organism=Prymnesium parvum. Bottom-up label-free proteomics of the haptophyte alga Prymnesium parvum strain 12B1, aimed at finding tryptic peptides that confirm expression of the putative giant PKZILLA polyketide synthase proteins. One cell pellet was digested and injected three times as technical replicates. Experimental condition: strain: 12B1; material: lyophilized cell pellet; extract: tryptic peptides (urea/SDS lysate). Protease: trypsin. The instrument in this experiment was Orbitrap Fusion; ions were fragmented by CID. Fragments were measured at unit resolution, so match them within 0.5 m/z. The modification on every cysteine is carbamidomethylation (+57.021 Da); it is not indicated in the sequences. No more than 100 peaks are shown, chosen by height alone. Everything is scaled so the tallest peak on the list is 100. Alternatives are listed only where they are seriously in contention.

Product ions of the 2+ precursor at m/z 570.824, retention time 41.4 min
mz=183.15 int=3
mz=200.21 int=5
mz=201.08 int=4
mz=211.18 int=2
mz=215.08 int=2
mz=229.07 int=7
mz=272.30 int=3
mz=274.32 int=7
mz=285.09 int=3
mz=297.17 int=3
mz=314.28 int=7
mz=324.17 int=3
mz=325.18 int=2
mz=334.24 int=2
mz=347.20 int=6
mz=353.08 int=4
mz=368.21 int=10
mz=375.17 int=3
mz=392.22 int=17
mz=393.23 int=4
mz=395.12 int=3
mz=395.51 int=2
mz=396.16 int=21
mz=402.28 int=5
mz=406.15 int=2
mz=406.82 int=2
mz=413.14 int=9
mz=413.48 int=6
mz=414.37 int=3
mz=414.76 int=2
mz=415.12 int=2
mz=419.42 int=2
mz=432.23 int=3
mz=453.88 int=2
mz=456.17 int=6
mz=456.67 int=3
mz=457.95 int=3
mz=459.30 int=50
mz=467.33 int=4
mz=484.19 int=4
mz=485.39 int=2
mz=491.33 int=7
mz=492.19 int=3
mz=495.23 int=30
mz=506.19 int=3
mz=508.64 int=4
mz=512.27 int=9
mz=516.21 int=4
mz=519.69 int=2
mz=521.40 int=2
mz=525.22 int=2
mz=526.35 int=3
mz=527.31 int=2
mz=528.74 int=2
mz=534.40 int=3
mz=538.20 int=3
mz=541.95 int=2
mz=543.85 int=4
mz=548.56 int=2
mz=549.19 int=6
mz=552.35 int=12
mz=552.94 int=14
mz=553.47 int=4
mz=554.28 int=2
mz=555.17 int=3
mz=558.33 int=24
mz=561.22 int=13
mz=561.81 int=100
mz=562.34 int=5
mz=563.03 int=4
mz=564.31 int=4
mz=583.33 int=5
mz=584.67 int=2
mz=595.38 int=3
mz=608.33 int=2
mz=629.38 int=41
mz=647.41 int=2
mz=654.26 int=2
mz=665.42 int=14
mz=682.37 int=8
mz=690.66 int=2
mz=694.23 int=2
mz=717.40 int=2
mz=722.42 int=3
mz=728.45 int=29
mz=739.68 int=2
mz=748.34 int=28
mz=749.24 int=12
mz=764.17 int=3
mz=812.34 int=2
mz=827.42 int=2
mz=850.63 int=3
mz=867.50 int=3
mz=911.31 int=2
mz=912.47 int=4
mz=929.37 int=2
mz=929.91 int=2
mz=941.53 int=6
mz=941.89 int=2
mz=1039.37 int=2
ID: QANVVAVGQVR [0.99]
PTMs: none
Chemical formula: C48H85N17O15
Calculated monoisotopic mass: 1139.6411 Da
Share of listed intensity explained: 55%
Taxon: Prymnesium parvum
Observed mass: 1139.633 Da
Order not shown by the fragments: Q1-A2, V10-R11
Ions assigned: prec-H2O 2+ at 561.81, y4 at 459.30, y6 at 629.38, b5-NH3 at 495.23, y7 at 728.45, y5 at 558.33, b4-NH3 at 396.16, b7-NH3 at 665.42, b5 at 512.27, b4 at 413.14, b7 at 682.37, b3 at 314.28, y2 at 274.32, y9 at 941.53, y3 at 402.28, b6 at 583.33, b2 at 200.21, b9 at 867.50, b4-H2O at 395.12, b3-NH3 at 297.17, b2-NH3 at 183.15, b8-NH3 at 722.42, y8 at 827.42